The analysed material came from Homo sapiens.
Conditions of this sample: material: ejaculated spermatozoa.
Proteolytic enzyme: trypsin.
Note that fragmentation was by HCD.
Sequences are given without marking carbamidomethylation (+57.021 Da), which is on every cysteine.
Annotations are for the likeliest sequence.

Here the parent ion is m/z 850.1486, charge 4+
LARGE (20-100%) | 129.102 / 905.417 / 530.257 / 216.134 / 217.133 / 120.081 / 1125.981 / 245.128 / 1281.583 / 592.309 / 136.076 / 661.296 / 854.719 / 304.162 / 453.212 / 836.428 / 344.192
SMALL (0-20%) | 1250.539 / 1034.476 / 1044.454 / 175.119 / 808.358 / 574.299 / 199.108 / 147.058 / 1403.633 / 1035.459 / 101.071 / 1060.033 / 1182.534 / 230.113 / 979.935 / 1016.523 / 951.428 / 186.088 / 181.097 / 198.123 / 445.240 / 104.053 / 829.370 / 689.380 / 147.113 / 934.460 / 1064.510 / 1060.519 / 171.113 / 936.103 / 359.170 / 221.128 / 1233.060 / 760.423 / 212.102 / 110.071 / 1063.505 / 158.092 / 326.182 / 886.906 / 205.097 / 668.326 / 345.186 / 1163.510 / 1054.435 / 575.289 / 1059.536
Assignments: {"175.12": "y1 +R", "304.16": "y2 +E", "530.26": "y4 +PE", "661.30": "y5 +M", "808.36": "y6 +F", "905.42": "y7 +P", "453.21": "y7++", "1034.48": "y8 +E", "1163.51": "y9 +E", "1250.54": "y10 +S", "886.91": "y14++", "951.43": "y15++ +E", "979.94": "y16++ +G", "1044.45": "y17++ +E", "1125.98": "y18++ +Y", "1182.53": "y19++ +I", "1233.06": "y20++ +T", "1281.58": "y21++ +P", "854.72": "y21+++", "1403.63": "y23++ +PF", "936.10": "y23+++", "216.13": "b2 +SK", "344.19": "b3 +Q", "445.24": "b4 +T", "592.31": "b5 +F", "345.19": "b6++ +P", "836.43": "b7 +F", "158.09": "y1-NH3", "1035.46": "y17-H2O++", "198.12": "b2-H2O", "199.11": "b2-NH3", "326.18": "b3-H2O", "574.30": "b5-H2O", "575.29": "b5-NH3", "1016.52": "b9-H2O", "212.10": "int. QT-H2O", "217.13": "int. FP-CO", "230.11": "int. QT", "245.13": "int. FP", "101.07": "immonium Q", "104.05": "immonium M", "110.07": "immonium H", "120.08": "immonium F", "136.08": "immonium Y"}
Top hit: SKQTFPFPTIYEGEKQHESEEPFMPEER
How sure: 0.99
Elemental formula: C152H221N37O50S | Monoisotopic mass: 3396.5609 Da | Error: +1.3 ppm | Explained intensity: 77% | Bond coverage: 22 of 27 | Organism: Homo sapiens | Observed mass: 3396.565 Da | Order not shown by the fragments: S1-K2, K15-E18, P25-E26